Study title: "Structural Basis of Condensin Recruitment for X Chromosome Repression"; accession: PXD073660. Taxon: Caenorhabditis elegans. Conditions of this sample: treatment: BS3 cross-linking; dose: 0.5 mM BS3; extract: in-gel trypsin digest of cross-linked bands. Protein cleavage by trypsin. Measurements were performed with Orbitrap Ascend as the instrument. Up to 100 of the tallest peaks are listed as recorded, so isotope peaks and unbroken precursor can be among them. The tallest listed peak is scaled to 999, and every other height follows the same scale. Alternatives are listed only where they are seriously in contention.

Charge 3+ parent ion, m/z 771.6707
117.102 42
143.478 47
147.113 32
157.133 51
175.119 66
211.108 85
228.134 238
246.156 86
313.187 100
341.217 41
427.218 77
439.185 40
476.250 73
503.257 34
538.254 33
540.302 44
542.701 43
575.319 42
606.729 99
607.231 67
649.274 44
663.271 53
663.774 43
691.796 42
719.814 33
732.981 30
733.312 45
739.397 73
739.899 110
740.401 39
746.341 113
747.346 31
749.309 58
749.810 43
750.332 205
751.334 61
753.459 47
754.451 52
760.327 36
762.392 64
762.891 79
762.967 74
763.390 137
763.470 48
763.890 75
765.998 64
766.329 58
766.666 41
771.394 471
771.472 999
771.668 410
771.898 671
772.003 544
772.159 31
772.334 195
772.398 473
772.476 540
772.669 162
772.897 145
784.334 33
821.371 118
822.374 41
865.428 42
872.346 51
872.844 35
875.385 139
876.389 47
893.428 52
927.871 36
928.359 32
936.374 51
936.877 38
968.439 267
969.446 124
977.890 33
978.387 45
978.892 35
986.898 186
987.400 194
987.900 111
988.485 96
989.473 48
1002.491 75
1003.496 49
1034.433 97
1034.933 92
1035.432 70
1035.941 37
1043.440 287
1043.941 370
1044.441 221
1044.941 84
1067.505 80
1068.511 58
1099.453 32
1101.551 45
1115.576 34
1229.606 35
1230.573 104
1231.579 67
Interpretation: VQLTQMDDDQLLENEQEAR with a calcium ion in place of two protons (+37.947 Da) (unlocalised) 90%
Protein match: Condensin complex subunit 1 (dpy-28, Q9U2M1)
Protein positions: 653-671
Assigned peaks: 772.003 (p^3 13C), 771.668 (p^3), 1043.941 (y17^2 13C), 1043.440 (y17^2), 228.134 (b2), 1044.441 (y17^2 13C2), 772.334 (p^3 13C2), 987.400 (y16^2 13C), 986.898 (y16^2), 772.669 (p^3 13C3), 875.385 (y7), 746.341 (y6), 987.900 (y16^2 13C2), 1034.433 (y17-H2O^2), 1034.933 (y17-H2O^2 13C), 246.156 (y2), 211.108 (b2-NH3), 1044.941 (y17^2 13C3), 1035.432 (y17-H2O^2 13C2), 175.119 (y1), 765.998 (p-NH3^3), 766.329 (p-NH3^3 13C), 872.346 (y14^2), 936.374 (y15^2), 876.389 (y7 13C), 978.387 (y16-NH3^2), 1101.551 (y9), 766.666 (p-NH3^3 13C2), 341.217 (b3), 936.877 (y15^2 13C), 1035.941 (y17-H2O^2 13C3), 1229.606 (y10), 978.892 (y16-NH3^2 13C), 872.844 (y14^2 13C), 503.257 (y4), 977.890 (y16-H2O^2), 747.346 (y6 13C)